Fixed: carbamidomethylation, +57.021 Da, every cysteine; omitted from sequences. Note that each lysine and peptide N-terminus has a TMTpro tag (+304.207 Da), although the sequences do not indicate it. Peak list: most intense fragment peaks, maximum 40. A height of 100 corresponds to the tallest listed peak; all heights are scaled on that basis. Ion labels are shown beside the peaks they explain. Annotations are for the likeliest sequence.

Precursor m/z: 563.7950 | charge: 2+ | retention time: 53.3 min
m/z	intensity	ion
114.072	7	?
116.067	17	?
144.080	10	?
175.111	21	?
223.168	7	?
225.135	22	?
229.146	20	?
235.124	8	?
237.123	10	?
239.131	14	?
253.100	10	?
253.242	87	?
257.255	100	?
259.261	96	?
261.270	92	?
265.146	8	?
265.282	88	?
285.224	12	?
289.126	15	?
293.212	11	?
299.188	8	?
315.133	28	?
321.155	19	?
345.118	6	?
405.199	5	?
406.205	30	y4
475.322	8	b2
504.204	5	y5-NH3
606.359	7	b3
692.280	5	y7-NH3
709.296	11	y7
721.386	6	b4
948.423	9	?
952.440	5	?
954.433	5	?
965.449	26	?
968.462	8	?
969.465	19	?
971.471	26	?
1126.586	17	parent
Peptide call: IGMDGSSR
Match probability: 0.90
Next best: n/a
Error: -1.6 ppm
Stretches of unproven order: G5-R8

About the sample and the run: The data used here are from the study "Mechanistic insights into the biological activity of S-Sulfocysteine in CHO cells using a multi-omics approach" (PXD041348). The sample originates from Cricetulus griseus. Conditions of this sample: run type: fraction series; strain: CHO-K1 GS; material: cells; extract: tryptic peptides, high pH reversed-phase fraction; fraction: fraction 2. The protein sample was treated with trypsin for digestion. MS used: timsTOF Pro.